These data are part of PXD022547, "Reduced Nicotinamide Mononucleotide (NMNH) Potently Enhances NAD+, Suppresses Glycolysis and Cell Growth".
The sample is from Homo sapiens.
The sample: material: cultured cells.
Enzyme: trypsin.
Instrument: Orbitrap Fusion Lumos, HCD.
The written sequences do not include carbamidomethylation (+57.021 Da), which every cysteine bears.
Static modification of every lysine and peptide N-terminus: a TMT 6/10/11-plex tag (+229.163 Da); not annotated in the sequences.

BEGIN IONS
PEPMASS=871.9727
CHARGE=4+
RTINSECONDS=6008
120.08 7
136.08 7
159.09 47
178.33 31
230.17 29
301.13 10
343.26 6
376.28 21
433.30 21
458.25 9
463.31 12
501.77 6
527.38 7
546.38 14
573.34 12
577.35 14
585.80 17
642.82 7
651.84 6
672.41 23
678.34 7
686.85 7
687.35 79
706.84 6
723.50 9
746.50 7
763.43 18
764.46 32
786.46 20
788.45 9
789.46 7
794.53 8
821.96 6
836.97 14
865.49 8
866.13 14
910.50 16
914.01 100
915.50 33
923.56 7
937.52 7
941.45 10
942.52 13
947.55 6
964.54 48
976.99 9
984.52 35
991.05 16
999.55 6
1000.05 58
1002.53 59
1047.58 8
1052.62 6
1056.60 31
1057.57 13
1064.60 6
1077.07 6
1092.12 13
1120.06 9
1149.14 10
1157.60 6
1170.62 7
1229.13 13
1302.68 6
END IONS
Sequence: IETVNESWNALATPSDKLFFWNSK
Assignment confidence: near certain
Modifications: only the fixed ones
Monoisotopic mass: 3483.8647 Da
Mass error: -0.9 ppm
Cleavages seen: 20 of 23
Protein match: Cytoplasmic aconitate hydratase (ACO1, P21399)
Position in protein: 616-639
Organism: Homo sapiens
Stretches of unproven order: E2-T3, S15-D16, K17-L18
Peak assignments:
mz,ion
376.28,y1
463.31,y2
577.35,y3
763.43,y4
910.50,y5
1057.57,y6
764.46,y8++
865.49,y10++
914.01,y11++
964.54,y12++
1000.05,y13++
1056.60,y14++
1092.12,y15++
1149.14,y16++
343.26,b1
573.34,b3
672.41,b4
786.46,b5
915.50,b6
1002.53,b7
991.05,y13-H2O++
1047.58,y14-H2O++
984.52,b7-H2O
301.13,internal-WN
120.08,immonium F
159.09,immonium W
230.17,whole tag
Further peaks fit a co-eluting peptide: LIAPVAEEEATVPNNKITVVGVGQVGM(ox)ACAISILGK, 5+, precursor 871.30. Ions: y2 433.30, y3 546.38, b5 723.50, y5 746.50, b6 794.53, b8 1052.62